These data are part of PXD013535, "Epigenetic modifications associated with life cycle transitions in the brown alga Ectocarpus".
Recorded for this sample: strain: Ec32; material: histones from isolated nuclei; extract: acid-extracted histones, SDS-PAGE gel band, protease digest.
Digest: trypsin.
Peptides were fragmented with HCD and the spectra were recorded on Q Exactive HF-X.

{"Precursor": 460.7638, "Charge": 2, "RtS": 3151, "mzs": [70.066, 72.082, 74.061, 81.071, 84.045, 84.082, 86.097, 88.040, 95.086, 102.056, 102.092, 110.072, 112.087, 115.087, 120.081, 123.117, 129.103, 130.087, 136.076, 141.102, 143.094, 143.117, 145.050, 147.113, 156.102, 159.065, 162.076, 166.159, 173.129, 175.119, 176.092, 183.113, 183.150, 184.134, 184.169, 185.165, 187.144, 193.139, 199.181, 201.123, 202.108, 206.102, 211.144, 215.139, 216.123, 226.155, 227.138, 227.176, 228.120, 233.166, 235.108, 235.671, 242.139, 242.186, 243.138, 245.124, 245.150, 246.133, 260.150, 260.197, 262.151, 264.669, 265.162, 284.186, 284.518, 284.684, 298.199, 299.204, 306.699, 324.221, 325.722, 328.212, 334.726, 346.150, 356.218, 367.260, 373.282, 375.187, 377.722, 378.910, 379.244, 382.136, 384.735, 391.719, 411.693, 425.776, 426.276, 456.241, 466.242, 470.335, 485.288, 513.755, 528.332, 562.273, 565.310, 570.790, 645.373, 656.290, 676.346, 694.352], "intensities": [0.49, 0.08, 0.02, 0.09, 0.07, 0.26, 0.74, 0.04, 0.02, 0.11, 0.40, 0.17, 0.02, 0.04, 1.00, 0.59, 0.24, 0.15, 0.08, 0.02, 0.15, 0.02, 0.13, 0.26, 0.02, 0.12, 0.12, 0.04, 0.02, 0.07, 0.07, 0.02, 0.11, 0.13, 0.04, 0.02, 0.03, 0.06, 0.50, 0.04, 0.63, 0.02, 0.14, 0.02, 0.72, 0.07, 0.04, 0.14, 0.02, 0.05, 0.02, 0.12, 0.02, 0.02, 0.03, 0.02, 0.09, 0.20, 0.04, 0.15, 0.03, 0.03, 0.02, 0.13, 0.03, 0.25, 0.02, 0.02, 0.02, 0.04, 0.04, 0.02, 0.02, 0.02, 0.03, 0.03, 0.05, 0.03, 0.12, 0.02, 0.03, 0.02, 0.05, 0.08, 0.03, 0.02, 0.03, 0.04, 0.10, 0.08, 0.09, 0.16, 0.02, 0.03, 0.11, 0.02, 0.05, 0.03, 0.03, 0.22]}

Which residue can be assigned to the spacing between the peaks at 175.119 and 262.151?
The gap comes to 87.032. The residue that fits is serine (S), residue mass 87.032.

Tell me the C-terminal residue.
The residue is arginine (R).

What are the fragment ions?
72.082  imm(V)
84.045  imm(E-H2O)
86.097  imm(L/I)
102.056  imm(E)
112.087  imm(R-NH3)
120.081  imm(F)
175.119  y1+
199.181  a2+
227.176  b2+
245.124  y2-NH3+
262.151  y2+
356.218  b3+
466.242  y4+
565.310  y5+
676.346  y6-H2O+
694.352  y6+

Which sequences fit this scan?
* LIEVGFSR (confidence 98%)

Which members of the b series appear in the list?
b2 and b3.